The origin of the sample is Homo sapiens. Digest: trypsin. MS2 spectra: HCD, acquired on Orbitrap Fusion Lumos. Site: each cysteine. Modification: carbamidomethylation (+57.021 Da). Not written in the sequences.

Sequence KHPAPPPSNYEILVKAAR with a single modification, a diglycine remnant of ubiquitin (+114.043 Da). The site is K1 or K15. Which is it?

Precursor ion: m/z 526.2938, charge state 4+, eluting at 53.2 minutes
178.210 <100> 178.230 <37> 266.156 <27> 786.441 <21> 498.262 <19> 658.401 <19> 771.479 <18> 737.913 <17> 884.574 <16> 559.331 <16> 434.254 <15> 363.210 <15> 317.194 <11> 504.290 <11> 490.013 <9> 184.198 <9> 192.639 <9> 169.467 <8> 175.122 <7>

Assigned site K15: KHPAPPPSNYEILVK(+114.04)AAR. The evidence from b2 at 266.156, y5 at 658.401 and y13²⁺ at 786.441 fits K15 and not K1.

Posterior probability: 99%
Ions assigned: 266.156 (b2), 786.441 (y13²⁺), 658.401 (y5), 771.479 (y6), 737.913 (y12²⁺), 884.574 (y7), 559.331 (y4), 434.254 (b4), 363.210 (b3), 317.194 (y3), 175.122 (y1)